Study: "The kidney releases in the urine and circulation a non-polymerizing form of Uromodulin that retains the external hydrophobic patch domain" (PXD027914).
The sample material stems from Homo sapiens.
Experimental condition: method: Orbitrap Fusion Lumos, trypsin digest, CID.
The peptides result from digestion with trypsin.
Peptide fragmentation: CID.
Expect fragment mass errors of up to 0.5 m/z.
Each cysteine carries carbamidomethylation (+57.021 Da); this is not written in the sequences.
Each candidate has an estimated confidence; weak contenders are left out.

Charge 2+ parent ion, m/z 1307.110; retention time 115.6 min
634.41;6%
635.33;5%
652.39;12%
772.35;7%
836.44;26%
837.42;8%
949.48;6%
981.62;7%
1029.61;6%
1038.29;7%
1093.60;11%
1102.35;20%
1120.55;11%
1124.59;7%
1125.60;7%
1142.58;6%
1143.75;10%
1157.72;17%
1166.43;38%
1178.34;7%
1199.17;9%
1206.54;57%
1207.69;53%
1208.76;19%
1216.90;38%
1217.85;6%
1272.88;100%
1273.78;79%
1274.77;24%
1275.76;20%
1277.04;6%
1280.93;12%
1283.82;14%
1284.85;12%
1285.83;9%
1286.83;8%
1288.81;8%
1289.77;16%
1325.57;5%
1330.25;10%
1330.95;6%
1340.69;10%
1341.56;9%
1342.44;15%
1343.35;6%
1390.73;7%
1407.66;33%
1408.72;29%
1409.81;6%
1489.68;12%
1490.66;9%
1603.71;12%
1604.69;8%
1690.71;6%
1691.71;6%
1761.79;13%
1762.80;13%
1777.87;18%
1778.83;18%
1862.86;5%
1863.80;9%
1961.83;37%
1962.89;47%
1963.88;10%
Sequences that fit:
* ASTDTM(ox)GRPCLPWNSATVLQQTY (confidence 99%)
Elemental formula: C111H173N31O38S2
Theoretical neutral mass: 2612.1999 Da
Bond coverage: 10 of 22
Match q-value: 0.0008
Protein match: Urokinase-type plasminogen activator (PLAU, P00749)
Residues: 82-104
Organism: Homo sapiens
Stretches of unproven order: A1-R8, P9-L11, P12-W13, L19-Q21
What each peak is:
634.41;6% = y5-H2O
635.33;5% = ?
652.39;12% = y5
772.35;7% = ?
836.44;26% = b8
837.42;8% = b8 M+1
949.48;6% = ?
981.62;7% = b18 2+
1029.61;6% = ?
1038.29;7% = ?
1093.60;11% = ?
1102.35;20% = ?
1120.55;11% = ?
1124.59;7% = y10
1125.60;7% = ?
1142.58;6% = ?
1143.75;10% = ?
1157.72;17% = ?
1166.43;38% = b21 2+
1178.34;7% = ?
1199.17;9% = ?
1206.54;57% = b11
1207.69;53% = b11 M+1
1208.76;19% = ?
1216.90;38% = b22 2+
1217.85;6% = ?
1272.88;100% = ?
1273.78;79% = ?
1274.77;24% = ?
1275.76;20% = ?
1277.04;6% = ?
1280.93;12% = ?
1283.82;14% = ?
1284.85;12% = ?
1285.83;9% = ?
1286.83;8% = ?
1288.81;8% = ?
1289.77;16% = ?
1325.57;5% = ?
1330.25;10% = ?
1330.95;6% = ?
1340.69;10% = ?
1341.56;9% = ?
1342.44;15% = ?
1343.35;6% = ?
1390.73;7% = y12-NH3
1407.66;33% = y12
1408.72;29% = y12 M+1
1409.81;6% = ?
1489.68;12% = b13
1490.66;9% = b13 M+1
1603.71;12% = b14
1604.69;8% = b14 M+1
1690.71;6% = b15
1691.71;6% = b15 M+1
1761.79;13% = b16
1762.80;13% = b16 M+1
1777.87;18% = y15
1778.83;18% = y15 M+1
1862.86;5% = b17
1863.80;9% = ?
1961.83;37% = b18
1962.89;47% = b18 M+1
1963.88;10% = ?